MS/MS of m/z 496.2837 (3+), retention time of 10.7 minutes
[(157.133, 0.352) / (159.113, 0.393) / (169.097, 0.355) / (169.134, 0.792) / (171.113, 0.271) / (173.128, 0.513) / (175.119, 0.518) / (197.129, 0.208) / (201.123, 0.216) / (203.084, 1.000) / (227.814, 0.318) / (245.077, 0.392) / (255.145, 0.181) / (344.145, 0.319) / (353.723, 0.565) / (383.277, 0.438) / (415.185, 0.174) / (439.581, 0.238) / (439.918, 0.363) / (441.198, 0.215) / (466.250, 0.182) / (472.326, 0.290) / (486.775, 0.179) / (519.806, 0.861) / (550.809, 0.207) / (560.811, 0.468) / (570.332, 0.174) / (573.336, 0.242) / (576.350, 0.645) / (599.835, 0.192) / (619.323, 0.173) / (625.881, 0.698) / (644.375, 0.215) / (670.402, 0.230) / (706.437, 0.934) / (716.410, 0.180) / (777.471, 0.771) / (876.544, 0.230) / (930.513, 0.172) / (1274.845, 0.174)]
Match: GLPVDEVAPHALLR
Est. probability: 99%
Modified residues: none | Chemical formula: C67H111N19O19 | Mass error: -0.7 ppm | Explained intensity: 39% | Backbone bonds with an ion: 7 of 13 | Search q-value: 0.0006 | Residues the ladder does not order: G1-L2, P3-V4, D5-E6, P9-H10, A11-L13
Annotated peaks:
  706.44 y6
  777.47 y7
  353.72 y6²⁺
  175.12 y1
  560.81 y10²⁺
  383.28 y3-H2O
  439.92 y12³⁺+i
  344.15 internal-VDE
  472.33 y4
  171.11 b2
  439.58 y12³⁺
  876.54 y8
  441.20 internal-PVDE
  415.19 internal-DEVA

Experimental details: Conditions of this sample: material: bacterial colonies isolated from retail chicken meat; medium: selective agar, microaerobic, 37 °C; extract: whole-cell lysate, in-gel trypsin digest. Digestion: trypsin. The instrument in this experiment was Orbitrap Exploris 240.